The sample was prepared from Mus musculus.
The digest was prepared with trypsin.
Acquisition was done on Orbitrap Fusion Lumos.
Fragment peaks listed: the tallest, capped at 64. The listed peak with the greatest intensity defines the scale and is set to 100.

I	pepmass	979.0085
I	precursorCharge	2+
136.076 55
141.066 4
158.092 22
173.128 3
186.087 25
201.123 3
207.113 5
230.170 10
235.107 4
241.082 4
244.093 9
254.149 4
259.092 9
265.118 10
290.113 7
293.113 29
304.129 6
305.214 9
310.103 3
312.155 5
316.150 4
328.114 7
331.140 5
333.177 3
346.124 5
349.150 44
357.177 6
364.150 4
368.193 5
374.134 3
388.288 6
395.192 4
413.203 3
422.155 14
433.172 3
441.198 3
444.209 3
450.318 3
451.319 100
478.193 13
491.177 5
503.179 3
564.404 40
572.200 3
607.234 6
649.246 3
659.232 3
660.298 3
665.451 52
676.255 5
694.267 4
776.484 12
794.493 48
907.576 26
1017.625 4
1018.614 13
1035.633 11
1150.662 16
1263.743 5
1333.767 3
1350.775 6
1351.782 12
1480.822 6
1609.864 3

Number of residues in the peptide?
The peptide has 14 residues.

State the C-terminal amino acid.
The residue is lysine (K).

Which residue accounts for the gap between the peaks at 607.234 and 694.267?
With a residue mass of 87.032, serine (S) matches the gap of 87.033.

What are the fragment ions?
136.076 Y immonium
158.092 a2
173.128 SL-CO internal
186.087 b2
201.123 SL internal
207.113 AY-CO internal
235.107 AY internal
241.082 EE-H2O internal
244.093 DQ internal
259.092 EE internal
265.118 YE-CO internal
293.113 YE internal
305.214 cleaved tag
316.150 SLD internal
328.114 EES-H2O internal
331.140 b3-H2O
346.124 EES internal
349.150 b3
357.177 LDQ internal
364.150 AYE internal
422.155 YEE internal
444.209 SLDQ internal
451.319 y1
478.193 b4
564.404 y2
607.234 b5
665.451 y3
676.255 b6-H2O
694.267 b6
776.484 y4-H2O
794.493 y4
907.576 y5
1017.625 y6-H2O
1018.614 y6-NH3
1035.633 y6
1150.662 y7
1263.743 y8
1350.775 y9

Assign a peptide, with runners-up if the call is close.
NAYEESLDQLETLK(+304.21) (confidence 0.99)

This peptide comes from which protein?
Myosin-2 (Myh2, G3UW82), residues 1493 to 1506; the same sequence is also encoded elsewhere (other genes: 1).